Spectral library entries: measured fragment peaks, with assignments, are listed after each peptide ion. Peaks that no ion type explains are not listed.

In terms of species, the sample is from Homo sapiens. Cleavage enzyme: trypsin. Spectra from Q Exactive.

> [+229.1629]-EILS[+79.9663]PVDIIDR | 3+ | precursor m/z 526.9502
112.086 57 [immonium R-NH3]
158.092 104 [y1-NH3]
175.118 685 [y1]
201.122 267 [DI-CO internal]
229.117 178 [DI internal]
230.169 156 [tag ion]
273.118 196 [y2-NH3]
290.145 56 [y2]
331.216 215 [a1]
359.211 1000 [b1]
386.202 109 [y3-NH3]
403.229 199 [y3]
444.300 211 [a2]
454.284 74 [b2-H2O]
472.296 902 [b2]
516.313 446 [y4]
585.378 60 [b3]
614.312 53 [y5-NH3]
631.338 632 [y5]
654.401 271 [b4-H3PO4]
730.408 179 [y6]
965.549 111 [b7-H3PO4]
How sure: 0.99

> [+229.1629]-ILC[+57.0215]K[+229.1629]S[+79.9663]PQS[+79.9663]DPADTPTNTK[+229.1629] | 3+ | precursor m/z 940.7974
230.170 1000 [tag ion]
284.124 44 [DPA internal]
315.259 179 [a1]
343.253 207 [b1]
376.275 182 [y1]
456.337 114 [b2]
477.323 155 [y2]
487.314 110 [b4++]
521.827 328 [b5-H3PO4++]
588.374 43 [a3]
591.365 110 [y3]
616.367 58 [b3]
634.382 67 [b7-H3PO4++]
692.413 63 [y4]
789.464 325 [y5]
890.513 188 [y6]
1005.541 57 [y7]
1042.649 67 [b5-H3PO4]
1155.617 59 [y9-H2O]
1173.630 175 [y9]
How sure: 0.95

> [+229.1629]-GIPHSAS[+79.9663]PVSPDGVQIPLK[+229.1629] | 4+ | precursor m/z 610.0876
110.071 45 [immonium H]
213.086 79 [PD internal]
230.170 302 [tag ion]
270.107 112 [PDG internal]
287.191 52 [b1]
293.709 231 [y3++]
317.696 71 [b4++]
361.212 43 [b5++]
372.280 74 [a2]
376.274 910 [y1]
400.275 275 [b2]
431.241 396 [b7-H3PO4++]
489.358 436 [y2]
529.302 66 [b9-H3PO4++]
572.818 99 [b10-H3PO4++]
578.292 48 [b9++]
586.411 1000 [y3]
612.800 167 [b10-H2O++]
634.385 135 [b4]
699.494 49 [y4]
707.368 68 [b13-H3PO4++]
721.417 81 [b5]
792.457 42 [b6]
861.474 167 [b7-H3PO4]
How sure: 0.99

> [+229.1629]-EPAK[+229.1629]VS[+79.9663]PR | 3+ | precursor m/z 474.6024
112.087 125 [immonium R-NH3]
141.102 49 [PA-CO internal]
158.092 140 [y1-NH3]
169.097 40 [PA internal]
175.119 738 [y1]
230.170 1000 [tag ion]
254.161 57 [y2-H2O]
255.145 147 [y2-NH3]
272.171 919 [y2]
331.217 416 [a1]
341.191 47 [y3-H3PO4]
359.212 724 [b1]
440.261 76 [y4-H3PO4]
441.942 376 [parent-H3PO4+++]
442.783 578 [b4++]
456.265 90 [b2]
457.333 61 [K[+229.1629]V internal]
483.308 433 [b5-H2O++]
492.316 172 [b5++]
499.307 60 [a3]
526.355 199 [PAK[+229.1629] internal]
526.828 218 [b6-H3PO4++]
625.426 45 [PAK[+229.1629]V internal]
How sure: 0.99

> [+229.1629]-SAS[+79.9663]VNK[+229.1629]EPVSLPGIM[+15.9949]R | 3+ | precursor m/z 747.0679
158.092 94 [y1-NH3]
175.119 368 [y1]
230.170 1000 [tag ion]
268.165 116 [LPG internal]
289.206 150 [a1]
317.201 250 [b1]
360.244 112 [a2]
388.238 185 [b2]
457.259 335 [b3-H3PO4]
514.319 128 [b6-H3PO4++]
525.313 401 [y5-CH4SO]
554.788 85 [b6-NH3++]
556.327 150 [b4-H3PO4]
563.301 159 [b6++]
578.839 467 [b7-H3PO4++]
670.371 97 [b5-H3PO4]
676.899 183 [b9-H3PO4++]
720.414 363 [b10-H3PO4++]
725.429 280 [y7-CH4SO]
776.956 240 [b11-H3PO4++]
853.992 86 [b13-H3PO4++]
921.548 948 [y9-CH4SO]
985.546 99 [y9]
1050.594 166 [y10-CH4SO]
How sure: 0.99

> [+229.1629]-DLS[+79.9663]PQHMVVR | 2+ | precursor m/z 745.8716
110.071 1000 [immonium H]
158.092 99 [y1-NH3]
175.118 544 [y1]
226.118 83 [PQ internal]
230.169 789 [tag ion]
257.160 67 [y2-NH3]
269.106 173 [HM internal]
274.186 108 [y2]
345.196 933 [b1]
363.176 104 [PQH internal]
368.173 91 [HMV internal]
373.255 108 [y3]
430.285 193 [a2]
445.239 249 [b6-H3PO4++]
458.280 218 [b2]
467.242 62 [HMVV internal]
494.219 123 [PQHM internal]
504.296 132 [y4]
510.761 70 [b7-H3PO4++]
527.301 697 [b3-H3PO4]
593.284 101 [PQHMV internal]
641.350 177 [y5]
692.353 61 [PQHMVV internal]
696.882 342 [parent-H3PO4++]
752.412 471 [b5-H3PO4]
849.441 68 [y7-NH3]
850.391 70 [b5]
866.463 609 [y7]
889.469 92 [b6-H3PO4]
935.485 102 [y8-H3PO4]
1048.568 322 [y9-H3PO4]
How sure: 0.99